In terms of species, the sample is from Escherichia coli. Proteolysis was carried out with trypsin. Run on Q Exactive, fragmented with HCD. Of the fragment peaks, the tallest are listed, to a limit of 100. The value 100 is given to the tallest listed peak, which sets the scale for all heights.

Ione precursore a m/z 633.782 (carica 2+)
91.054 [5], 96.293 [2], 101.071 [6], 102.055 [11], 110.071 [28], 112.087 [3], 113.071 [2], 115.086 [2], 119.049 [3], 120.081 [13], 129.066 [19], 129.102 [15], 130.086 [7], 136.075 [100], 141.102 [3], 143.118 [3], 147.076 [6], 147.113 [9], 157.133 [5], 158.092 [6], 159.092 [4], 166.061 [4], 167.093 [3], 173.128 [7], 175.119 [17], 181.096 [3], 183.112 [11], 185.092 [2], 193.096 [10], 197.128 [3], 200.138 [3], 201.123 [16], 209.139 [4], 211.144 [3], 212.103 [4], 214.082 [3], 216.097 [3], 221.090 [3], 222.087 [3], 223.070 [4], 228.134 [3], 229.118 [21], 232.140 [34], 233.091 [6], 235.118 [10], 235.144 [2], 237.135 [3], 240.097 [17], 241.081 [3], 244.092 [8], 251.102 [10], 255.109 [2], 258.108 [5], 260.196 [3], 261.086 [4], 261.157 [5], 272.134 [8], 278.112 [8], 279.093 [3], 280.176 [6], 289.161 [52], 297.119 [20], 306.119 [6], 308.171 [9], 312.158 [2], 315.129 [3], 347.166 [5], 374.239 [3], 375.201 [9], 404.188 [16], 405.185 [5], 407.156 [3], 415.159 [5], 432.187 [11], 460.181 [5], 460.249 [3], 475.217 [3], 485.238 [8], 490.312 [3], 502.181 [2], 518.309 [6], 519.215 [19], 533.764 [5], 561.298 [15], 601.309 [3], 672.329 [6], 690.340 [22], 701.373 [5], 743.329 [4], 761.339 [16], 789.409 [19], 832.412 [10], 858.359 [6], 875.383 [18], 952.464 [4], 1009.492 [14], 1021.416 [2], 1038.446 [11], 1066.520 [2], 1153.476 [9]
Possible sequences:
#1 IDYNEIDDNR (almost certain, 99%)
Mods: none; Monoisotopic mass: 1265.5524 Da; Intensity explained: 38%; Backbone bonds with an ion: 8 of 9; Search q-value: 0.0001
Interpreted peaks: 136.075 -> Imm-Y | 289.161 -> y2 | 229.118 -> b2 | 519.215 -> y4 | 875.383 -> y7 | 175.119 -> y1 | 201.123 -> a2 | 761.339 -> y6 | 404.188 -> y3 | 1038.446 -> y8 | 102.055 -> Imm-E | 1153.476 -> y9 | 272.134 -> y2-NH3 | 158.092 -> y1-NH3 | 858.359 -> y7-NH3 | 743.329 -> y6-H2O | 112.087 -> Imm-R-NH3 | 407.156 -> int. YNE | 1021.416 -> y8-NH3